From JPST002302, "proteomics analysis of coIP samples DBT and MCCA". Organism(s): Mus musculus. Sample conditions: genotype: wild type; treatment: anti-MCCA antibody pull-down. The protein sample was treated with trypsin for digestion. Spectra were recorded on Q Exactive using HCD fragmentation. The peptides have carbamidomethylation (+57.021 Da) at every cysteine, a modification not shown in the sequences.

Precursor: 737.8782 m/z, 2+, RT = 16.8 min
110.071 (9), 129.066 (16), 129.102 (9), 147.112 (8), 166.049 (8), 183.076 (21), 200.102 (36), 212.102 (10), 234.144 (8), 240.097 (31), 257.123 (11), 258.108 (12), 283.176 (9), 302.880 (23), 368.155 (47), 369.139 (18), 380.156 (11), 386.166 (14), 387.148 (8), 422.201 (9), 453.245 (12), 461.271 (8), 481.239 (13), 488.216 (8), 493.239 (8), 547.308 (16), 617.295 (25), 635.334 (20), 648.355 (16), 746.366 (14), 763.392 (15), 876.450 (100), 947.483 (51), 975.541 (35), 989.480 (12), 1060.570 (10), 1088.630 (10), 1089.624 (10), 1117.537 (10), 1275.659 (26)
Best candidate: AQGGTIAPMTGTIEK
Assignment confidence: 0.99
Next best: nothing close
Error: -5.3 ppm; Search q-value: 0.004; Measured neutral mass: 1473.742 Da; Order not fixed by the main ion series: A1-Q2, G4-T5, P8-M9, G11-E14
Peak annotations:
y1-H2O: 129.102
y1: 147.112
b2-NH3: 183.076
b2: 200.102
b3-NH3: 240.097
b3: 257.123
internal PMTGT: 488.216
y5: 547.308
y6: 648.355
y8: 876.450
y9: 947.483
y10: 1060.570
y13: 1275.659